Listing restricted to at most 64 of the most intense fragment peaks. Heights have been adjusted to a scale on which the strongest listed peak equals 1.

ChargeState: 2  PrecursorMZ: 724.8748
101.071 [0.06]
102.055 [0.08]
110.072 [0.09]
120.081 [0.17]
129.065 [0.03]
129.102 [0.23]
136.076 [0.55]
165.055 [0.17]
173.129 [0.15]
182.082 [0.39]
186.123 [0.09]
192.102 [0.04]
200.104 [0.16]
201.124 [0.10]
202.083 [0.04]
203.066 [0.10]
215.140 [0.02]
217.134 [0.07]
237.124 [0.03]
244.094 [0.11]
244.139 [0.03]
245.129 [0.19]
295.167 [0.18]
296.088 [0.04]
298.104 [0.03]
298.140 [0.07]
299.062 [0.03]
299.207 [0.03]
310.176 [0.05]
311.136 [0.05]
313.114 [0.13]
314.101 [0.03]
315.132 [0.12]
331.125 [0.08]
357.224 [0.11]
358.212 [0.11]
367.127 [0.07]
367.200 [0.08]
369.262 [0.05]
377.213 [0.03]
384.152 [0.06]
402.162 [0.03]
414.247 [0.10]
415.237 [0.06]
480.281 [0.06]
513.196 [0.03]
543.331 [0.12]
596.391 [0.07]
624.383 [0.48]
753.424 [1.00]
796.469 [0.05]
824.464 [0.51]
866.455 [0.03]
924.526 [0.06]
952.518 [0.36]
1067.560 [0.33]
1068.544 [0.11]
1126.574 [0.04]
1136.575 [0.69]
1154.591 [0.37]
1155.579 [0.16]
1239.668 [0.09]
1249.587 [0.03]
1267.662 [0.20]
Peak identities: y1 +Y at 182.082, y2 +L at 295.167, b2 +RS at 244.139, b3 +L at 357.224, b4 +G at 414.247, b6 +PL at 624.383, b7 +E at 753.424, b7(2+) at 377.213, b8 +A at 824.464, b9 +Q at 952.518, b10 +D at 1067.560, b11 +S at 1154.591, b12 +L at 1267.662, b11-H2O at 1136.575, a6 at 596.391, a8 at 796.469, a9 at 924.526, a12 at 1239.668, int(SL-CO) at 173.129, int(AQ) at 200.104, int(SL) at 201.124, int(DS) at 203.066, int(QD) at 244.094, int(QDS-H2O) at 313.114, int(AQD) at 315.132, int(QDS) at 331.125, int(AQDS) at 402.162, imm Q at 101.071, imm E at 102.055, imm Y at 136.076
Peptide call: RSLGPLEAQDSLY
Probability: 99%
Mods: none | Calculated mass: 1447.7307 Da | Precursor mass error: +3.0 ppm | Explained intensity: 73% | Protein: Protein FAM131A (FAM131A, Q6UXB0) | Residues: 294-306 | Taxon: Homo sapiens | Order taken from the database: R1-S2, P5-L6

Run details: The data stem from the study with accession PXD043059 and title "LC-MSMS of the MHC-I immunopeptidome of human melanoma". Biological source: Homo sapiens. Sample conditions: extract: MHC class I immunoprecipitated peptides. Data were acquired on peptides that had not been treated with a protease. Spectrometer: orbitrap.